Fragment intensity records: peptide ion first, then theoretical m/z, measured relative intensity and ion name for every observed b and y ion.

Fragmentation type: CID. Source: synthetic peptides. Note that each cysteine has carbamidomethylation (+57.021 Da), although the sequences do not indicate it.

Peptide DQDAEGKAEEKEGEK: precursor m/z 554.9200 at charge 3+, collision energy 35
244.093  60 "b2"
333.177  20 "y3"
359.120  40 "b3"
360.182  40 "y6++"
408.180  10 "b8++"
430.157  20 "b4"
460.222  50 "y8++"
462.219  20 "y4"
524.269  40 "y9++"
537.223  130 "b10++"
590.314  30 "y5"
601.270  20 "b11++"
616.221  20 "b6"
617.302  170 "y11++"
652.820  260 "y12++"
665.792  40 "b12++"
694.302  10 "b13++"
710.334  999 "y13++"
719.357  30 "y6"
758.824  40 "b14++"
919.437  20 "y8"
944.396  20 "b9"

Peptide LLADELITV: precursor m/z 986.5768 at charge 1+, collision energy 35
413.239  60 "b4"
542.282  160 "b5"
655.366  649 "b6"
760.409  10 "y7"
768.450  999 "b7"
869.498  400 "b8"

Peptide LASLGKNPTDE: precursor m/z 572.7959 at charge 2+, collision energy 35
185.128  90 "b2"
263.087  110 "y2"
272.160  110 "b3"
364.135  10 "y3"
385.245  100 "b4"
437.219  20 "y8++"
442.266  200 "b5"
461.188  240 "y4"
480.735  460 "y9++"
499.269  260 "b10++"
516.254  30 "y10++"
684.404  220 "b7"
703.326  130 "y6"
760.347  999 "y7"
781.457  10 "b8"
873.431  150 "y8"
882.504  220 "b9"
960.463  470 "y9"
997.531  90 "b10"
1031.500  30 "y10"

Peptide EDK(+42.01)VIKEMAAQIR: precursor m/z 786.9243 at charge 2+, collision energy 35
288.203  50 "y2"
345.192  40 "y6++"
378.219  20 "b6++"
409.713  50 "y7++"
415.182  310 "b3"
416.262  90 "y3"
442.740  60 "b7++"
473.761  100 "y8++"
487.299  160 "y4"
508.260  40 "b8++"
514.251  260 "b4"
530.303  110 "y9++"
543.779  60 "b9++"
558.336  230 "y5"
579.297  70 "b10++"
627.335  140 "b5"
643.326  40 "b11++"
664.890  999 "y11++"
689.376  420 "y6"
699.869  40 "b12++"
722.403  390 "y12++"
755.430  330 "b6"
818.419  639 "y7"
884.472  110 "b7"
946.514  799 "y8"
1015.513  110 "b8"
1059.598  769 "y9"
1086.550  100 "b9"
1157.587  30 "b10"
1158.666  310 "y10"
1285.646  40 "b11"
1398.730  70 "b12"
1443.799  20 "y12"

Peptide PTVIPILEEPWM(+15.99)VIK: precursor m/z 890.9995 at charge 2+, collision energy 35
298.176  100 "b3"
411.260  210 "b4"
508.313  20 "b5"
621.397  40 "b6"
685.873  50 "y11++"
734.481  80 "b7"
742.415  60 "y12++"
789.433  90 "y6"
863.524  100 "b8"
918.475  80 "y7"
992.566  60 "b9"
1047.518  140 "y8"
1160.602  80 "y9"
1273.686  30 "y10"
1370.739  999 "y11"
1422.734  20 "b12"
1483.823  40 "y12"
1521.802  20 "b13"
1582.891  10 "y13"
1634.886  10 "b14"

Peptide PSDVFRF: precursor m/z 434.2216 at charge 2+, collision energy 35
166.086  999 "y1"
185.092  270 "b2"
300.119  250 "b3"
322.187  90 "y2"
351.682  290 "b6++"
385.695  20 "y6++"
399.187  170 "b4"
469.256  509 "y3"
546.256  40 "b5"
683.351  939 "y5"
702.357  50 "b6"
770.383  829 "y6"

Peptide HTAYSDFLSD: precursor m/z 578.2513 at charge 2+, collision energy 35
221.077  250 "y2"
334.161  50 "y3"
411.674  20 "b7++"
468.217  220 "b8++"
473.214  20 "b4"
481.229  20 "y4"
511.733  999 "b9++"
560.246  160 "b5"
596.256  20 "y5"
675.273  30 "b6"
683.288  10 "y6"
822.342  110 "b7"
917.389  10 "y8"
935.426  519 "b8"
1022.458  40 "b9"

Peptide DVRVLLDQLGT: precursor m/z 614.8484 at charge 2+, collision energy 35
290.171  40 "y3"
371.204  80 "b3"
418.230  70 "y4"
470.272  160 "b4"
507.801  20 "y9++"
526.809  569 "b9++"
533.257  340 "y5"
555.319  999 "b10++"
557.335  30 "y10++"
583.356  300 "b5"
646.341  190 "y6"
696.440  539 "b6"
759.425  50 "y7"
811.467  170 "b7"
858.493  110 "y8"
939.526  300 "b8"
1014.594  30 "y9"
1052.610  300 "b9"
1109.631  60 "b10"